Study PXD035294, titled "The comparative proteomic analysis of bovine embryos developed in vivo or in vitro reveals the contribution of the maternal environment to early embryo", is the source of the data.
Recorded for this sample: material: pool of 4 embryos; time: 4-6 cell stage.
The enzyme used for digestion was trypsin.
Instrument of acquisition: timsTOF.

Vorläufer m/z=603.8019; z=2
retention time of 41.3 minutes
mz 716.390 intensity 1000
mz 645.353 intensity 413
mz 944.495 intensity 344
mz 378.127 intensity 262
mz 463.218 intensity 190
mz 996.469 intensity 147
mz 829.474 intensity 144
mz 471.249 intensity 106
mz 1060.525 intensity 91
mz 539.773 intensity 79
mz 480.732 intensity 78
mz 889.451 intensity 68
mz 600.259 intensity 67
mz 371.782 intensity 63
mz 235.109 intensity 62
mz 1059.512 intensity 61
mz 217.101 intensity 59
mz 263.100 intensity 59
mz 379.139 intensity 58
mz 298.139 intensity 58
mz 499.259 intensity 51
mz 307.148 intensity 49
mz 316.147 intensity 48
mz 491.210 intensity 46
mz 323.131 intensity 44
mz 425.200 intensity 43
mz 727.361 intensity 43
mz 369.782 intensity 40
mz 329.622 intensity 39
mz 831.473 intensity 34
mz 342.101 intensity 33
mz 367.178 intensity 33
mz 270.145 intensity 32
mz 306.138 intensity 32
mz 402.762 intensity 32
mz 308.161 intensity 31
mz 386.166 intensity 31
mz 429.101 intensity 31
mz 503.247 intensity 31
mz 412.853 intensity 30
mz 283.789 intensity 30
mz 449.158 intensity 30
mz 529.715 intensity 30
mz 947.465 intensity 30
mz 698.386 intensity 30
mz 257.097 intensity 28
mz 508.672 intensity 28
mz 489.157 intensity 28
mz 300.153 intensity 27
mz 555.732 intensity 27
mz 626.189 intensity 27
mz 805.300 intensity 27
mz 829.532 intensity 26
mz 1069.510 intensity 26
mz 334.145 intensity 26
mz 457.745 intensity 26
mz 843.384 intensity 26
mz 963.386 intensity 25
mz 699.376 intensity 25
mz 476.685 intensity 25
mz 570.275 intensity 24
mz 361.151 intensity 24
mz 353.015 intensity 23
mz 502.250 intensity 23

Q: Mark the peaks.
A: {"645.353": "y_6", "716.390": "y_7 +A", "829.474": "y_8 +I", "944.495": "y_9 +D", "1059.512": "y_10 +D", "263.100": "b_2 +FD", "378.127": "b_3 +D", "491.210": "b_4 +I", "698.386": "y_7-H2O", "235.109": "a_2", "463.218": "a_4", "300.153": "int. DIA", "386.166": "int. AGQE"}

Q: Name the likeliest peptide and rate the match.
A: FDDIAGQELAK (0.99)

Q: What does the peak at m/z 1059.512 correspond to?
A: m/z 1059.512 corresponds to y_10, i.e. the last 10 residues (DDIAGQELAK), charge 1+.